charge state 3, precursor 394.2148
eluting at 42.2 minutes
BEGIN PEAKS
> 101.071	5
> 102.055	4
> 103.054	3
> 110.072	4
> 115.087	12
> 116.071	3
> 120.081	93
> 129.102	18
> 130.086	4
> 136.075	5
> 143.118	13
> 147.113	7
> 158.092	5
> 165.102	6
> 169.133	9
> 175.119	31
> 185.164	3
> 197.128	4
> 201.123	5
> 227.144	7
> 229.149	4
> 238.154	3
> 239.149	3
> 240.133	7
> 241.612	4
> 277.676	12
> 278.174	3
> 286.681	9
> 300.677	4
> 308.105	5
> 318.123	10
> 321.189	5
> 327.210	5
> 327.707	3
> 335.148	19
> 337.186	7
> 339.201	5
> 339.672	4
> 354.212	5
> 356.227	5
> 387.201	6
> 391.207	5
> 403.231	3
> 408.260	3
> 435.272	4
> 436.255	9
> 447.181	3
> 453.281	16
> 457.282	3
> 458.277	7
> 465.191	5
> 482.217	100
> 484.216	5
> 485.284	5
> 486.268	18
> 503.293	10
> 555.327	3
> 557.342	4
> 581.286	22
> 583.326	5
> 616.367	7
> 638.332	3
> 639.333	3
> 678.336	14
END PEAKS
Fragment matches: {"y1": 175.119, "y2": 335.148, "y3": 482.217, "y3²⁺": 241.612, "y4": 581.286, "y5": 678.336, "y5²⁺": 339.672, "b3": 356.227, "b4": 503.293, "b5²⁺": 300.677, "y1-NH3": 158.092, "y2-NH3": 318.123, "y3-NH3": 465.191, "b2-H2O": 239.149, "b2-NH3": 240.133, "b2-H2O²⁺": 120.081, "b3-NH3": 339.201, "b4-H2O": 485.284, "b4-NH3": 486.268, "b5-NH3": 583.326, "a1": 101.071, "internal-PV-CO": 169.133, "internal-PV": 197.128, "internal-FC[Carbamidomethyl]": 308.105}
First choice: QKVFPVFC[Carbamidomethyl]R 99%
Mods: carbamidomethylation on C8 | Precursor error: +0.2 ppm | Matched intensity: 62% | Bonds covered: 6 of 8 | Protein match: Zinc finger MYND domain-containing protein 10 (ZMYND10, O75800) | Residues the ladder does not order: Q1-V3

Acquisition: Sample: Homo sapiens. Experimental condition: material: ejaculated spermatozoa. Cleaved with trypsin. Fragmentation was carried out by HCD.